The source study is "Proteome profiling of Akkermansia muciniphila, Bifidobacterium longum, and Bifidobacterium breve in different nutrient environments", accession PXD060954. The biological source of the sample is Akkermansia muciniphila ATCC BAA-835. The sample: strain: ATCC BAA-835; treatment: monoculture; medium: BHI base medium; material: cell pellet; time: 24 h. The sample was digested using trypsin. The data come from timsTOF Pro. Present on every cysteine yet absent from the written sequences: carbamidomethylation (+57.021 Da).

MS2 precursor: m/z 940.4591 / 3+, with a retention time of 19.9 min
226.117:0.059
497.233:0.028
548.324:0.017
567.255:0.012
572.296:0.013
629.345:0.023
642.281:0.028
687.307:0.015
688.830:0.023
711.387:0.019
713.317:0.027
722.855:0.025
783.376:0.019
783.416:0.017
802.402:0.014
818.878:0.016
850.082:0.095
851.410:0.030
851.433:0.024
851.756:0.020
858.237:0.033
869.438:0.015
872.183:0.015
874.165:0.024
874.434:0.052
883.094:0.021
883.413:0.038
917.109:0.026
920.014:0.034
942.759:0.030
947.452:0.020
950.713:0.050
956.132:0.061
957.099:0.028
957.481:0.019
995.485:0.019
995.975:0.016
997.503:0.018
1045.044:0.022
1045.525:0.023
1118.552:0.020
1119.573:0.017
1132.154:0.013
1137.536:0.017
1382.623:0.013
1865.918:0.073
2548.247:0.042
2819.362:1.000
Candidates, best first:
1. AEAPQSFVVDM[+15.9949]GKPYQVSSFSYLPR [0.90]
Molecular formula: C128H191N31O39S; Mass error: -2.9 ppm; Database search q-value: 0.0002; Protein: alpha-L-fucosidase (Amuc_0392, B2UNB9); Position in protein: 603-627; Species: Akkermansia muciniphila; Neutral mass: 2818.355 Da
Assignments: 497.233 -> b5 | 548.324 -> y4 | 688.830 -> b13++ | 713.317 -> b7-H2O | 818.878 -> b15++ | 850.082 -> y22+++ | 851.433 -> y7-H2O | 869.438 -> y7 | 995.485 -> y17++ | 1045.044 -> y18++ | 1118.552 -> y19++ | 2548.247 -> b23 | 2819.362 -> precursor